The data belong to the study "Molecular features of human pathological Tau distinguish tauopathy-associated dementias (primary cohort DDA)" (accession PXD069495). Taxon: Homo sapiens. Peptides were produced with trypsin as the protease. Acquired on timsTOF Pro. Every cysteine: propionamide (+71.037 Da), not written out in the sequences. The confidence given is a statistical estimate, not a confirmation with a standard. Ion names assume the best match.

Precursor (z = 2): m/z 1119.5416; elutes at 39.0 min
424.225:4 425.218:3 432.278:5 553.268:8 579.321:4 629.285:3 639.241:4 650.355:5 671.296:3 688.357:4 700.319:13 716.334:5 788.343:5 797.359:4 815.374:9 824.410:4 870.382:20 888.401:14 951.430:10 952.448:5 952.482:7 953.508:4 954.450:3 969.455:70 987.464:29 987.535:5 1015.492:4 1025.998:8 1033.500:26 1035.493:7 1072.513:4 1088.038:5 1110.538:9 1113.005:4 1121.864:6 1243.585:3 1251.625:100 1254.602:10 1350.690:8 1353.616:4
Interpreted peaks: 432.278 -> y4 | 579.321 -> y5 | 650.355 -> y6 | 824.410 -> y8 | 952.482 -> y9 | 1251.625 -> y12 | 1350.690 -> y13 | 1033.500 -> y20^2 | 700.319 -> b7 | 888.401 -> b9 | 987.464 -> b10 | 424.225 -> b5-18 | 553.268 -> b6-18 | 870.382 -> b9-18 | 969.455 -> b10-18 | 1110.538 -> p-18^2
Interpretation: ATPATEESTVPTTQSSAM[Oxidation]LATK
Reliability: highly likely
Modified residues: oxidation on M18
Molecular formula: C92H156N24O38S
Monoisotopic mass: 2237.0733 Da
Precursor mass error: -2.1 ppm
Cleavages seen: 9 of 21
Source protein: CaM kinase-like vesicle-associated protein (CAMKV, Q8NCB2)
Position in protein: 434-455
Organism: Homo sapiens
Neutral mass: 2237.069 Da
Order not fixed by the main ion series: A1-T2, P3-E7, S8-T9, P11-T13, L19-K22